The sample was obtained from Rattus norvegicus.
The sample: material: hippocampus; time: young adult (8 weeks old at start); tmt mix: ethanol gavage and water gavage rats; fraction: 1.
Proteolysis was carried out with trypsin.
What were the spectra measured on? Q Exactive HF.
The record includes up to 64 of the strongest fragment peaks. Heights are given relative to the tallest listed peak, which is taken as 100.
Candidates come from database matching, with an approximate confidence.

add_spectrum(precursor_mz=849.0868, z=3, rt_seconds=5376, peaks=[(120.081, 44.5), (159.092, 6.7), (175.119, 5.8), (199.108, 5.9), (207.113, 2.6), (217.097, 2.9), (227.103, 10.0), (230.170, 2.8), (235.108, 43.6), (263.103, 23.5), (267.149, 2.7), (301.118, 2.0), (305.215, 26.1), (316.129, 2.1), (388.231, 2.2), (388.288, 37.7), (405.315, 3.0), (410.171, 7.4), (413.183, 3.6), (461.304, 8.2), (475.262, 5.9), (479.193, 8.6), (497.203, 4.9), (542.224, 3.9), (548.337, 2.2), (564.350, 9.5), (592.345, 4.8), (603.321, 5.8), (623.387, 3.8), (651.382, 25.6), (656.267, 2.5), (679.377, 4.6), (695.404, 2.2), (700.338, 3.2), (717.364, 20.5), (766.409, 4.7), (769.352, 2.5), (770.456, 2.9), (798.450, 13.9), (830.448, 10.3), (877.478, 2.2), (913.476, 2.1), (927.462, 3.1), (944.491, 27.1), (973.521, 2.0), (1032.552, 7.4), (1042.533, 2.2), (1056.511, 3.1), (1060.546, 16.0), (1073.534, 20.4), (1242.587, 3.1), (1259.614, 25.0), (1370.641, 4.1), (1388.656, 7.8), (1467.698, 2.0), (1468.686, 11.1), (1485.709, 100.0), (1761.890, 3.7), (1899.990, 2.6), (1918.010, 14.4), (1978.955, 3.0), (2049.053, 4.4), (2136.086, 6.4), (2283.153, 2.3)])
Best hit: DFFSMK(tmtpro)PEWENLNQSNVR
Conf.: 0.99
Next best: none close
Modifications: a TMTpro tag on K6; Chemical formula: C107[13C]7H170N28[15N]2O34S; Monoisotopic mass: 2544.2392 Da; Precursor mass error: -0.2 ppm; Explained intensity: 85%; Bond coverage: 15 of 17; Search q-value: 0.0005; Organism: Rattus norvegicus; Observed mass: 2544.239 Da; Order taken from the database: D1-F2, N16-V17
Peak identities: 120.08 (immonium F), 159.09 (immonium W), 175.12 (y1), 199.11 (internal PE-CO), 227.10 (internal PE), 235.11 (a2), 263.10 (b2), 305.22 (tag ion), 316.13 (internal EW), 388.23 (y3), 410.17 (b3), 413.18 (internal PEW), 475.26 (y4), 479.19 (b4-H2O), 497.20 (b4), 542.22 (internal PEWE), 564.35 (internal MK(tmtpro)), 603.32 (y5), 651.38 (internal SMK(tmtpro)), 656.27 (internal PEWEN), 700.34 (y6-NH3), 717.36 (y6), 769.35 (internal PEWENL), 798.45 (internal FSMK(tmtpro)), 830.45 (y7), 927.46 (y8-NH3), 944.49 (y8), 1032.55 (a6), 1042.53 (b6-H2O), 1056.51 (y9-NH3), 1060.55 (b6), 1073.53 (y9), 1242.59 (y10-NH3), 1259.61 (y10), 1370.64 (y11-H2O), 1388.66 (y11), 1467.70 (y12-H2O), 1468.69 (y12-NH3), 1485.71 (y12), 1899.99 (y13-H2O), 1918.01 (y13), 2049.05 (y14), 2136.09 (y15), 2283.15 (y16)